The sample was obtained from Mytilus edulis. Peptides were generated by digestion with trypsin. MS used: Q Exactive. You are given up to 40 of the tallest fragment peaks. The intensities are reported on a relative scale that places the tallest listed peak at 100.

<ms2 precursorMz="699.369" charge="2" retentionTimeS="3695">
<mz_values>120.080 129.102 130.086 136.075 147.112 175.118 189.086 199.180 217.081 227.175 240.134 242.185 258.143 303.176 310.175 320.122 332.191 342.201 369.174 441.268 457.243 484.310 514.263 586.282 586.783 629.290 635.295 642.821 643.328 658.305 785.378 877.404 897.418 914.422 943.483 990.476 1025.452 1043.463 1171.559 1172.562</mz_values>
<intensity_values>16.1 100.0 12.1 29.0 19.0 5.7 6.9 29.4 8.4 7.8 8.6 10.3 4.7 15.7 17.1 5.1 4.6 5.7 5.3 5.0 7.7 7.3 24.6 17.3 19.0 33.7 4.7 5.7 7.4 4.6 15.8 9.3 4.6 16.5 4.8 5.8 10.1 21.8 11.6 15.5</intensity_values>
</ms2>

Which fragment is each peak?
  129.102 y1-H2O
  629.290 y5
  199.180 a2
  136.075 imm(Y)
  514.263 y4
  1043.463 y9
  147.112 y1
  586.783 y10 2+ 13C
  586.282 y10 2+
  310.175 y2
  914.422 y8
  120.080 imm(F)
  785.378 y7
  1172.562 y10 13C
  130.086 y1-NH3
  1171.559 y10
  242.185 int. LK
  1025.452 y9-H2O
  240.134 int. KE-H2O
  227.175 b2
  457.243 y3
  643.328 y11 2+ 13C
  484.310 b4
  642.821 y11 2+
  320.122 int. N[Deamidated]GF
  258.143 int. KE

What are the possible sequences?
ILKEEGVN[Deamidated]GFYK
How sure: confident, 99%
Other candidates: none

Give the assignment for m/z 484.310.
For m/z 484.310, the assignment is b4: the first 4 residues (ILKE), charge 1+.